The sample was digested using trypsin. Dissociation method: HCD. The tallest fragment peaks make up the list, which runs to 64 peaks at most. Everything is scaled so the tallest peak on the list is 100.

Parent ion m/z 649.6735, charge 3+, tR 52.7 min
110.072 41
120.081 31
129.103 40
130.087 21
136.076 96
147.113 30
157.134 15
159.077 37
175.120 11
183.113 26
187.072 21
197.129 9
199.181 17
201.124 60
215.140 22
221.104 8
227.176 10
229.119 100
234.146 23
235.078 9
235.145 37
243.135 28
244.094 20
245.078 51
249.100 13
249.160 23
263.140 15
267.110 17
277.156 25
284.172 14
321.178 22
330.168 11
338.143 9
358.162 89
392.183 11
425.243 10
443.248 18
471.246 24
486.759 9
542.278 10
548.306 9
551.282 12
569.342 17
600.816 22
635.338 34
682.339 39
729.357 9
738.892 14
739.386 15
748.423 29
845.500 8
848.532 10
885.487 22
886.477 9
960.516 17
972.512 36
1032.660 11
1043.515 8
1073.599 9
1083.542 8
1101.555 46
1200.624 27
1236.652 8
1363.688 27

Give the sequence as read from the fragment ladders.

With m/z 649.6735 and charge 3+, the precursor has a neutral mass of 1945.999 Da.

y ions: C-terminus first, starting mass water plus a proton (19.018):
y1 147.113: +128.095 = K
y2 234.146: +87.033 = S
y3 321.178: +87.032 = S
y5 548.306: +227.128 = a gap consistent with A + R, or L/I + N, or Q + V
y6 635.338: +87.032 = S
y7 748.423: +113.085 = L/I
y8 885.487: +137.064 = H
y9 972.512: +87.025 = S
y10 1101.555: +129.043 = E
y11 1200.624: +99.069 = V
y12 1363.688: +163.064 = Y
MH+ minus the last y ion: 583.32 = an unread stretch

Stepping through the b ions from the N-terminus, beginning from a proton (1.007):
b2 229.119: +228.112 = a gap consistent with D + L/I, or E + V, or M + P
b3 358.162: +129.043 = E
b4 471.246: +113.084 = L/I

Across the two ladders, b 471.246 to the complement of y 1363.688: 113.08 = L/I

The steps fix {228.112}ELLYVESHLS{227.128}SSK, where a mass stands for residues that they leave open. L stands for leucine or isoleucine, which have the same mass.

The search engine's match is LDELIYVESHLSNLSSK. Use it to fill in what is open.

Gap 228.112 -> LD (228.111)
Gap 227.128 -> NL (227.127)
Peptide mass: 1946.000 Da (calculated).

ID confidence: 99%
Ion assignments: 110.07: immonium H, 129.10: y1-H2O, 130.09: y1-NH3, 136.08: immonium Y, 147.11: y1, 199.18: internal LI-CO, 201.12: a2, 215.14: internal EL-CO, 227.18: internal LI, 229.12: b2, 234.15: y2, 235.15: internal YV-CO, 243.14: internal EL, 245.08: internal DE, 249.16: internal IY-CO, 263.14: internal YV, 277.16: internal IY, 321.18: y3, 330.17: a3, 358.16: b3, 392.18: internal YVE, 443.25: y8^2+, 471.25: b4, 486.76: y9^2+, 542.28: y10-H2O^2+, 548.31: y5, 551.28: y10^2+, 600.82: y11^2+, 635.34: y6, 738.89: y13^2+, 748.42: y7, 885.49: y8, 972.51: y9, 1083.54: y10-H2O, 1101.56: y10, 1200.62: y11, 1363.69: y12